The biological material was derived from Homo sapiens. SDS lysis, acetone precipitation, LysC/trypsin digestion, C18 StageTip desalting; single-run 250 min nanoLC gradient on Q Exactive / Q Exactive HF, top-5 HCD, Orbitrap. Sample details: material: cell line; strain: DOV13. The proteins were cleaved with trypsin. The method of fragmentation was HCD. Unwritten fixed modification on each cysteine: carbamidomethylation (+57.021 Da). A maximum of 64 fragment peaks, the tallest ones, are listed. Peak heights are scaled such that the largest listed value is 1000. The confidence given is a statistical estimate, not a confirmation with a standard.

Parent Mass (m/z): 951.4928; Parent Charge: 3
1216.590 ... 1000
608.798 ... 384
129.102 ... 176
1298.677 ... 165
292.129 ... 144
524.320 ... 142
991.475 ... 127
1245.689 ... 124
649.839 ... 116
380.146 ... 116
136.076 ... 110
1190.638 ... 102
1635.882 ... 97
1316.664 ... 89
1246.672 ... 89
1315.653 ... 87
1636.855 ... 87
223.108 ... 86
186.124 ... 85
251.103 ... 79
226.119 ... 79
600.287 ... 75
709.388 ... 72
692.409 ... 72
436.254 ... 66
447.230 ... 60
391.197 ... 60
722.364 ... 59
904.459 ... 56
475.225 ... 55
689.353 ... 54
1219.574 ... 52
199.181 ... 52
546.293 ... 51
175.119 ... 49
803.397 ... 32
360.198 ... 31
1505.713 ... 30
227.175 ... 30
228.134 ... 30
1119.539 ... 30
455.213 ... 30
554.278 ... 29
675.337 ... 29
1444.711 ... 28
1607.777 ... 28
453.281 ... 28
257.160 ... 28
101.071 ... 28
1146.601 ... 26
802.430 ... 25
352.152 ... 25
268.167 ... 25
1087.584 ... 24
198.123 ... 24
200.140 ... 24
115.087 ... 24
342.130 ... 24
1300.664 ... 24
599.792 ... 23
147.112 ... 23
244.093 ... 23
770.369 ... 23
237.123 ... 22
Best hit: AGKPGLPAPDELVYQVPQSTQEVSGAGR at M+1 - good, 85%
Modified residues: none
Chemical formula: C124H199N35O42
Calculated monoisotopic mass: 2850.4512 Da
Share of listed intensity explained: 67%
Cleavages seen: 17 of 27
Source protein: Discoidin, CUB and LCCL domain-containing protein 2 (DCBLD2, Q96PD2)
Location: 737-764
Residues whose order the peaks leave open: A1-K3, P4-L6, P7-A8, P9-L12, G25-G27
Peak annotations: 101.071 a2, 136.076 imm. Y, 175.119 y1, 186.124 internal GK, 198.123 internal PQ-CO, 200.140 internal QV-CO, 226.119 internal PQ, 228.134 internal QV, 257.160 b3, 268.167 internal PGL, 292.129 internal YQ, 342.130 internal PDE, 360.198 y4, 391.197 internal VYQ, 436.254 internal PGLPA, 447.230 y5, 455.213 internal PDEL, 524.320 b6, 546.293 y6, 554.278 internal PDELV, 599.792 y12-H2O^2+, 600.287 y12-NH3^2+, 608.798 y12^2+, 675.337 y7, 692.409 b8, 722.364 y14^2+, 803.397 y8, 904.459 y9, 991.475 y10, 1119.539 y11, 1146.601 b12, 1216.590 y12, 1245.689 b13, 1315.653 y13, 1316.664 y13 isotope, 1635.882 b16